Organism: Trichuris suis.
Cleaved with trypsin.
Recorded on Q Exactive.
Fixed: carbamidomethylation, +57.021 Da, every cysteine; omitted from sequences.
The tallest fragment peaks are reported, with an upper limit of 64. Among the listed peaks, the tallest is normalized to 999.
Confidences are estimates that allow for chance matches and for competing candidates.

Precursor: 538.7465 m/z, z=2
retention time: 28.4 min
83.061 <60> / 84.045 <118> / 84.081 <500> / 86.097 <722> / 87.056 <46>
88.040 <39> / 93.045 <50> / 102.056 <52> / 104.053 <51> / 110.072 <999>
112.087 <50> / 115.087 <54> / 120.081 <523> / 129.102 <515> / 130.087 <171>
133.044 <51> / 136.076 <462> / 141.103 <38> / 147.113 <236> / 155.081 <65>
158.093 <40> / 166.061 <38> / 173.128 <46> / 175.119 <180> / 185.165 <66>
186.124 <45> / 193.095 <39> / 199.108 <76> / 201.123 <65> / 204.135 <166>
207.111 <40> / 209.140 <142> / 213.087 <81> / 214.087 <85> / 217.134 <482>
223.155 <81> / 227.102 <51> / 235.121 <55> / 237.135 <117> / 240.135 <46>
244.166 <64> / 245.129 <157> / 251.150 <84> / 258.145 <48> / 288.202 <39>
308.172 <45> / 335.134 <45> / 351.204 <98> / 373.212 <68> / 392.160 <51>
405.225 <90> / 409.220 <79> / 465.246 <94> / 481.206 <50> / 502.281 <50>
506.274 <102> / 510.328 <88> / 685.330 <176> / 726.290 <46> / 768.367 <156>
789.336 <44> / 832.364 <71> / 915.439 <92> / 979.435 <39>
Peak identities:
  147.113 y1 +K
  204.135 y2 +G
  351.204 y3 +F
  465.246 y4 +N
  685.330 y6 +GY
  832.364 y7 +M(+15.99)
  979.435 y8 +F
  245.129 b2 +PF
  392.160 b3 +M(+15.99)
  726.290 b6 +GYN
  129.102 y1-H2O
  130.087 y1-NH3
  186.124 y2-H2O
  768.367 y7-CH4SO
  915.439 y8-CH4SO
  217.134 a2
  335.134 internal GYN
  84.081 imm. K-NH3
  87.056 imm. N
  104.053 imm. M
  120.081 imm. F
  136.076 imm. Y
Top candidate: PFM(+15.99)GYNFGK [0.99]
Modified residues: oxidation on M3
Molecular formula: C51H69N11O13S
Calculated mass: 1075.4797 Da
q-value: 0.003
From protein: phosphoenolpyruvate carboxykinase (GTP) (M513_02015, A0A085MIT4)
Position in protein: 518-526
Neutral mass: 1075.478 Da
Stretches of unproven order: G4-Y5